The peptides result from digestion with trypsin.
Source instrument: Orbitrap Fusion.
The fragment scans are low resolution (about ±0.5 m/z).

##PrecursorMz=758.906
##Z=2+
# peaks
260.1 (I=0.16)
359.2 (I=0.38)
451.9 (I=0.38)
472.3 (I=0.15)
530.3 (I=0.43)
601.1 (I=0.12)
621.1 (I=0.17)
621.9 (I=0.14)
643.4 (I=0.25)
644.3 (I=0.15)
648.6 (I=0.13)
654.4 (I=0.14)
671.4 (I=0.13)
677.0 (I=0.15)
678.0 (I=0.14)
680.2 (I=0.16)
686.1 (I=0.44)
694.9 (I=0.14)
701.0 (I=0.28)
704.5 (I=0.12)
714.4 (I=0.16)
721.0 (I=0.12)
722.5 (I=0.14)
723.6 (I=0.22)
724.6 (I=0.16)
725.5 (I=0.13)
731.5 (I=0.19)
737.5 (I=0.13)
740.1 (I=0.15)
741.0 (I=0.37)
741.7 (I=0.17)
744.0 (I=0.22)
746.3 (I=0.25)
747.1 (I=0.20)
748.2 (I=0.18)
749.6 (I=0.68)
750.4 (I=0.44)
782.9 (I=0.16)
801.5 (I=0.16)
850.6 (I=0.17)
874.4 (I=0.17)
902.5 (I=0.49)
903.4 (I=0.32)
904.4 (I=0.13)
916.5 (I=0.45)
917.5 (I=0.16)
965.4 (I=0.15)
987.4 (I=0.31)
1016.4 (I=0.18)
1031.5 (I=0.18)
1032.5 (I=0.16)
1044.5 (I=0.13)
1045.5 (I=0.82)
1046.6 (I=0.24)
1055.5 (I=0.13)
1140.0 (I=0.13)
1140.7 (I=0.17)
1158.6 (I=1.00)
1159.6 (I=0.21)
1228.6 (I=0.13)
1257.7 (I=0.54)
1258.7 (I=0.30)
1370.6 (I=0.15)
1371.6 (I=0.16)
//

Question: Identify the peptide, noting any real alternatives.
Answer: C[+57.0215]VVIEDSAIGLAAAK [0.99]

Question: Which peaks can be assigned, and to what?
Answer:
ion	m/z
y12	1158.6
y11	1045.5
p-H2O^2+	749.6
y13	1257.7
y10	916.5
y6	530.3
b3	359.2
b9	987.4
y13 isotope	1258.7
y7	643.4
y11 isotope	1046.6
y12 isotope	1159.6
b8	874.4
y9	801.5
b2	260.1
y10 isotope	917.5
b14 isotope	1371.6
y8	714.4
b14	1370.6
b4	472.3
b10	1044.5
b12	1228.6

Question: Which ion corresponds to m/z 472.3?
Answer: The signal at m/z 472.3 is annotated b4: the first 4 residues (CVVI), charge 1+.

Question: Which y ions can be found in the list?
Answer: y6, y7, y8, y9, y10, y11, y12 and y13.

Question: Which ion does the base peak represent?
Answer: m/z 1158.6 is labelled y12, which refers to the last 12 residues (IEDSAIGLAAAK), charge 1+.

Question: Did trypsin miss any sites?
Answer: Missed cleavages: none.